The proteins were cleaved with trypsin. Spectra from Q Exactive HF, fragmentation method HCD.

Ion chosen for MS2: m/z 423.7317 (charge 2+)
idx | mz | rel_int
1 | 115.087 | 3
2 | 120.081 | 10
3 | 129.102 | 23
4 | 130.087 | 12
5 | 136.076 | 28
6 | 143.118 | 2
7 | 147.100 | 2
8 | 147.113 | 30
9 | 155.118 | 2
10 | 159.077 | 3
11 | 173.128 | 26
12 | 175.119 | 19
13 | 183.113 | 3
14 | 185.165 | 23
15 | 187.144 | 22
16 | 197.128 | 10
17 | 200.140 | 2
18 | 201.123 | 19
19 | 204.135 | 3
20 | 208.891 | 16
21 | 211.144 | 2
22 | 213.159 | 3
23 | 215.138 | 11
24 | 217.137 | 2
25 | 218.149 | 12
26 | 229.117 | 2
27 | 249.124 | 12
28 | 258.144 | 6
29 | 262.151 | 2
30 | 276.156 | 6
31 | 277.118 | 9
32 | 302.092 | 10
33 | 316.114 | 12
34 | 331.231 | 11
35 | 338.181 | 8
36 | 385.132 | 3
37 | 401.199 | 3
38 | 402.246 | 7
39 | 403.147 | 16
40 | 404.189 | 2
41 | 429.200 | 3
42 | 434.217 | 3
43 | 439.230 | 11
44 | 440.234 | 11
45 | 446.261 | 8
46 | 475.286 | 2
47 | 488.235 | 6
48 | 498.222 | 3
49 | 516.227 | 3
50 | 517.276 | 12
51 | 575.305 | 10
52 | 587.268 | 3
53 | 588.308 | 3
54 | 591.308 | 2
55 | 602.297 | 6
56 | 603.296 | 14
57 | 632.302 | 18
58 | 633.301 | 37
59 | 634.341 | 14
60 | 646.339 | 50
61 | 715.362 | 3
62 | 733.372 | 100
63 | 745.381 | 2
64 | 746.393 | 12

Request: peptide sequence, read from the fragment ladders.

Precursor at m/z 423.7317 and 2+, hence neutral mass 845.449 Da.

y ions read from the C-terminal end; the starting point is water plus a proton (19.018):
y1 147.113: +128.095 = K
y2 218.149: +71.036 = A
y3 331.231: +113.082 = L/I
y4 446.261: +115.030 = D
y5 575.305: +129.044 = E
y6 646.339: +71.034 = A
y7 733.372: +87.033 = S
MH+ minus the last y ion: 113.08 = L/I

b series, read from the N-terminus, beginning at a proton (1.007):
b2 201.123: +200.116 = a gap, perhaps L/I + S, or T + V
b4 401.199: +200.076 = a gap, perhaps A + E
b5 516.227: +115.028 = D
From the last b ion to the whole peptide (MH+, less water): 312.22 = a gap consistent with R + R

The peptide assignment is ISAEDIAK, for which the calculated mass is 845.449 Da. The mass differences alone cannot distinguish L from I.

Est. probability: 99%
Interpreted peaks: 129.10 -> y1-H2O | 130.09 -> y1-NH3 | 147.11 -> y1 | 173.13 -> a2 | 183.11 -> b2-H2O | 200.14 -> y2-H2O | 201.12 -> b2 | 218.15 -> y2 | 316.11 -> AED internal | 331.23 -> y3 | 401.20 -> b4 | 403.15 -> SAED internal | 429.20 -> AEDI internal | 446.26 -> y4 | 488.24 -> a5 | 498.22 -> b5-H2O | 516.23 -> b5 | 575.31 -> y5 | 646.34 -> y6 | 715.36 -> y7-H2O | 733.37 -> y7
Probably co-isolated: VLDINDR (2+), giving 175.12 -> y1 | 213.16 -> b2 | 404.19 -> y3 | 517.28 -> y4 | 632.30 -> y5 | 745.38 -> y6